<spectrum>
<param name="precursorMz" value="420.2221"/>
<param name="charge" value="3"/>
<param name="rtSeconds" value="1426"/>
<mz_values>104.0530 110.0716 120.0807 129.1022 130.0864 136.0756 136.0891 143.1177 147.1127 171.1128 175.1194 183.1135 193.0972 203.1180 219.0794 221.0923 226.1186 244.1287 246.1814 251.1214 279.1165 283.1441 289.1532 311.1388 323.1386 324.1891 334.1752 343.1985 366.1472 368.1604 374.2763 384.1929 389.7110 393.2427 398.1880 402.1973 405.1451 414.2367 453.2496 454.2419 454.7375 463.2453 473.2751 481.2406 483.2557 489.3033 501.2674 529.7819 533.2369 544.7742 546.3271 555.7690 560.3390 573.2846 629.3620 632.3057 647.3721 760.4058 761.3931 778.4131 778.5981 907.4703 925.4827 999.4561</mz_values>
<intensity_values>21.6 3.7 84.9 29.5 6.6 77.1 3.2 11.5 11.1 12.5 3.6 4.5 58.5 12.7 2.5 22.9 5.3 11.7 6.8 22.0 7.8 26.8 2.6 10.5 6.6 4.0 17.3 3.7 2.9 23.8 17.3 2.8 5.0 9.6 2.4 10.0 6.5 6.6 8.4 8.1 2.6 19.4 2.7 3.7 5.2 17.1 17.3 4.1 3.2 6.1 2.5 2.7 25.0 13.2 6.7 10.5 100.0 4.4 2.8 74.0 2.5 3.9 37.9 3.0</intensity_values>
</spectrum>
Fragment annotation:
* 147.1127 = y1
* 246.1814 = y2
* 374.2763 = y3
* 489.3033 = y4
* 560.3390 = y5
* 647.3721 = y6
* 324.1891 = y6++
* 778.4131 = y7
* 389.7110 = y7++
* 925.4827 = y8
* 463.2453 = y8++
* 544.7742 = y9++
* 573.2846 = y10++
* 171.1128 = b2
* 334.1752 = b3
* 481.2406 = b4
* 129.1022 = y1-H2O
* 130.0864 = y1-NH3
* 629.3620 = y6-H2O
* 760.4058 = y7-H2O
* 761.3931 = y7-NH3
* 907.4703 = y8-H2O
* 454.2419 = y8-H2O++
* 143.1177 = a2
* 453.2496 = a4
* 193.0972 = internal-GY-CO
* 219.0794 = internal-MS
* 221.0923 = internal-GY
* 244.1287 = internal-DK
* 251.1214 = internal-FM-CO
* 279.1165 = internal-FM
* 283.1441 = internal-YF-CO
* 311.1388 = internal-YF
* 343.1985 = internal-DKV
* 366.1472 = internal-FMS
* 368.1604 = internal-GYF
* 402.1973 = internal-SADK
* 405.1451 = internal-MSAD
* 414.2367 = internal-ADKV
* 104.0530 = immonium M
* 120.0807 = immonium F
* 136.0756 = immonium Y
Peptide candidates:
  LGYFMSADKVK: 0.99
Modifications: none
Molecular formula: C58H91N13O16S
Calculated monoisotopic mass: 1257.6427 Da
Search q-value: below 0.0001
Order not shown by the fragments: none

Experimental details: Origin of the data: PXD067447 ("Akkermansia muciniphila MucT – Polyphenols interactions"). Origin (species): Akkermansia muciniphila ATCC BAA-835. Experimental condition: strain: MucT (ATCC BAA-835); material: cells; medium: basal medium; treatment: vehicle control; time: 12 h. Enzyme: trypsin. Spectra from Orbitrap Exploris 480, fragmentation method HCD.